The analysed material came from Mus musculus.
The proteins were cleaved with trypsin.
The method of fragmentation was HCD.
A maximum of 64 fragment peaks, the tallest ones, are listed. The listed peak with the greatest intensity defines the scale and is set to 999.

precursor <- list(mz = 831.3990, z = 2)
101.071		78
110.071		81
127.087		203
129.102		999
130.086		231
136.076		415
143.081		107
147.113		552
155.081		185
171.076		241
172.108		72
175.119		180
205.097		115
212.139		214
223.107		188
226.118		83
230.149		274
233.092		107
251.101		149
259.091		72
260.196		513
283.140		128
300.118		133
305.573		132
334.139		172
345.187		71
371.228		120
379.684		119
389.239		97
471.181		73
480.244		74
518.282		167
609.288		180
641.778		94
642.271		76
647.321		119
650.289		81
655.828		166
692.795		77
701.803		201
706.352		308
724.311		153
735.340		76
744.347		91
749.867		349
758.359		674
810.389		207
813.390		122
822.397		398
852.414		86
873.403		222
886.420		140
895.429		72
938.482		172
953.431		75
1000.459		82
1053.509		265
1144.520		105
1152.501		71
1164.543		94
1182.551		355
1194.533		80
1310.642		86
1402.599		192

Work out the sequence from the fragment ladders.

The precursor at m/z 831.3990 with charge 2+ has a neutral mass of 1660.783 Da.

y series, read from the C-terminus, starting from water plus a proton (19.018):
y1 147.113: +128.095 = K
y2 260.196: +113.083 = L/I
y3 389.239: +129.043 = E
y4 518.282: +129.043 = E
y5 647.321: +129.039 = E
y6 810.389: +163.068 = Y
y7 938.482: +128.093 = K
y8 1053.509: +115.027 = D
y9 1182.551: +129.042 = E
y10 1310.642: +128.091 = K
Intact peptide (MH+) less the final y ion: 351.15 = a gap (residues unknown)

From a start of one proton (1.007), the b ions read from the N-terminal end:
b2 251.101: +250.094 = a gap consistent with S + Y
b4 480.244: +229.143 = a gap consistent with K + T
b5 609.288: +129.044 = E
b6 724.311: +115.023 = D
b7 852.414: +128.103 = K
b9 1144.520: +292.106 = a gap consistent with E + Y
b11 1402.599: +258.079 = possibly E + E
Delta mass, final b ion to full peptide (MH+ minus water): 241.18 = a gap consistent with K + L/I

Across the two ladders, b 251.101 to the complement of y 1310.642: 101.06 = T

So far the sequence reads <250.094>TKEDKYEEELK, with masses in place of the unread parts. Each L may be isoleucine.

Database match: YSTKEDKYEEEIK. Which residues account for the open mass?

250.094: YS, 250.095 by calculation
Whole peptide: calculated 1660.783 Da, measured 1660.783.

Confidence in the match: high, 99%
Interpreted peaks: 147.113 y1, 260.196 y2, 389.239 y3, 518.282 y4, 647.321 y5, 810.389 y6, 938.482 y7, 1053.509 y8, 1182.551 y9, 1310.642 y10, 655.828 y10++, 706.352 y11++, 749.867 y12++, 251.101 b2, 480.244 b4, 609.288 b5, 724.311 b6, 852.414 b7, 1144.520 b9, 1402.599 b11, 701.803 b11++, 129.102 y1-H2O, 130.086 y1-NH3, 371.228 y3-H2O, 1164.543 y9-H2O, 233.092 b2-H2O, 334.139 b3-H2O, 692.795 b11-H2O++, 223.107 a2, 822.397 precursor-H2O++, 212.139 int. TK-H2O, 230.149 int. TK, 259.091 int. EE, 136.076 Y immonium